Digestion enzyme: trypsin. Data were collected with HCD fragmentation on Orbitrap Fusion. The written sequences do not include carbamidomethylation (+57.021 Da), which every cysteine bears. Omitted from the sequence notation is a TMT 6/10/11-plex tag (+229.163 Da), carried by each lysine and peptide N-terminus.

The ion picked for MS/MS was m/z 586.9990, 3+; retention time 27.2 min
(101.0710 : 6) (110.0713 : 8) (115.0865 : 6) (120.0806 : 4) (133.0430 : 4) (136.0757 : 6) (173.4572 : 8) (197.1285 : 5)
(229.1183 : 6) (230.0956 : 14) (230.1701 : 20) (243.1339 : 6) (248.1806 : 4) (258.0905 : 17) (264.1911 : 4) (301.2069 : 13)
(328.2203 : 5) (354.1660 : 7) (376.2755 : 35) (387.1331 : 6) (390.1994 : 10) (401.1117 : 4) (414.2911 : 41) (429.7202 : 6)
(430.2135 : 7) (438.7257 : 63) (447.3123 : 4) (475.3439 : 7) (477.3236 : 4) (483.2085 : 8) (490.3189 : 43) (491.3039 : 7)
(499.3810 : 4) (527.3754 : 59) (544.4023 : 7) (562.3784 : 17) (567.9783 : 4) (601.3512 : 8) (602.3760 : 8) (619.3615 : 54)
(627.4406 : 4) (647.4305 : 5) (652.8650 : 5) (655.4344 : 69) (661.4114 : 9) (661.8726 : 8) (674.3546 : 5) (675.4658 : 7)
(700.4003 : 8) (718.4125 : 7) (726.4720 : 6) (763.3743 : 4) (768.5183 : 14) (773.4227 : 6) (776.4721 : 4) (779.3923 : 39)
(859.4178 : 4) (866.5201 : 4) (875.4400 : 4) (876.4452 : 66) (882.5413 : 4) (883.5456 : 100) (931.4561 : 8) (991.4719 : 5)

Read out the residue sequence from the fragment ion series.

The 3+ precursor at m/z 586.9990 corresponds to a neutral mass of 1757.975 Da.

y series read C-terminus first; origin at water plus a proton (19.018):
y1 376.2755: +357.2577 = K(+229.16)
y2 490.3189: +114.0434 = N
y3 619.3615: +129.0426 = E
y4 779.3923: +160.0308 = C(+57.02)
y5 876.4452: +97.0529 = P
y6 991.4719: +115.0267 = D
Spacing between the final y ion and MH+: 767.51 = unidentified residues

With a proton (1.007) as the starting point, the b ladder from the N-terminus reads:
b1 301.2069: +300.1996 = A with the terminal +229.16
b2 414.2911: +113.0842 = L/I
b3 527.3754: +113.0843 = L/I
b4 655.4344: +128.0590 = Q
b5 768.5183: +113.0839 = L/I
b6 883.5456: +115.0273 = D

The match is ALLQLDPCENK (calculated mass 1757.975 Da). The ladders do not distinguish L from I.

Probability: 99%
What each peak is: 883.5456 b6, 655.4344 b4, 876.4452 y5, 438.7257 y5++, 527.3754 b3, 619.3615 y3, 490.3189 y2, 414.2911 b2, 779.3923 y4, 376.2755 y1, 230.1701 whole tag, 258.0905 internal PC, 768.5183 b5, 230.0956 internal PC-CO, 301.2069 b1, 390.1994 y4++, 601.3512 y3-H2O, 430.2135 y5-NH3++, 101.0710 Imm-Q, 387.1331 internal PCE, 229.1183 internal LD, 429.7202 y5-H2O++, 991.4719 y6, 627.4406 a4, 499.3810 a3, 859.4178 y5-NH3, 133.0430 Imm-C(cam), 866.5201 b6-NH3